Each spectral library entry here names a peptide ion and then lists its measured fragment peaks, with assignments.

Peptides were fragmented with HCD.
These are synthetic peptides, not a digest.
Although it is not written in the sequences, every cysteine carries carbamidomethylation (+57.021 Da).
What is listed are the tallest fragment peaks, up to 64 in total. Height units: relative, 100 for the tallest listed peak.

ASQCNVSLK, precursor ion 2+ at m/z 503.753
Mz: 101.071, I: 20, label: imm Q
Mz: 102.055, I: 19
Mz: 129.102, I: 6, label: y1-H2O
Mz: 130.049, I: 9
Mz: 130.086, I: 4, label: y1-NH3
Mz: 131.081, I: 21, label: a2
Mz: 147.113, I: 23, label: y1
Mz: 147.404, I: 4
Mz: 147.410, I: 6
Mz: 147.431, I: 7
Mz: 147.438, I: 5
Mz: 148.060, I: 62
Mz: 157.134, I: 11
Mz: 159.076, I: 32, label: b2
Mz: 185.128, I: 4
Mz: 216.097, I: 8, label: int. SQ
Mz: 229.117, I: 6
Mz: 241.082, I: 12
Mz: 259.092, I: 48
Mz: 260.196, I: 12, label: y2
Mz: 269.124, I: 13, label: b3-H2O
Mz: 277.101, I: 11
Mz: 287.134, I: 5, label: b3
Mz: 295.041, I: 6
Mz: 301.129, I: 10
Mz: 347.228, I: 48, label: y3
Mz: 351.165, I: 5
Mz: 372.165, I: 4
Mz: 386.113, I: 5
Mz: 407.690, I: 4
Mz: 415.713, I: 51, label: y7-H2O^2
Mz: 424.718, I: 94, label: y7^2
Mz: 441.710, I: 4
Mz: 446.296, I: 5, label: y4
Mz: 447.162, I: 6, label: b4
Mz: 450.716, I: 6
Mz: 457.185, I: 8
Mz: 459.229, I: 4, label: y8-H2O^2
Mz: 459.721, I: 17, label: y8-NH3^2
Mz: 464.680, I: 9
Mz: 468.234, I: 64, label: y8^2
Mz: 473.226, I: 9
Mz: 482.191, I: 5
Mz: 486.235, I: 15
Mz: 494.747, I: 49, label: precursor-H2O^2
Mz: 501.207, I: 6
Mz: 560.340, I: 24, label: y5
Mz: 630.251, I: 28
Mz: 660.278, I: 7, label: b6
Mz: 663.281, I: 4
Mz: 684.303, I: 8
Mz: 701.322, I: 8
Mz: 720.370, I: 100, label: y6
Mz: 729.320, I: 65
Mz: 760.301, I: 4
Mz: 821.362, I: 13
Mz: 831.400, I: 14, label: y7-NH3
Mz: 842.380, I: 4, label: b8-H2O
Mz: 848.429, I: 51, label: y7
Mz: 858.363, I: 40
Mz: 860.380, I: 7
Mz: 917.445, I: 4, label: y8-H2O
Mz: 935.458, I: 6, label: y8
Mz: 945.453, I: 4
Match confidence: 0.99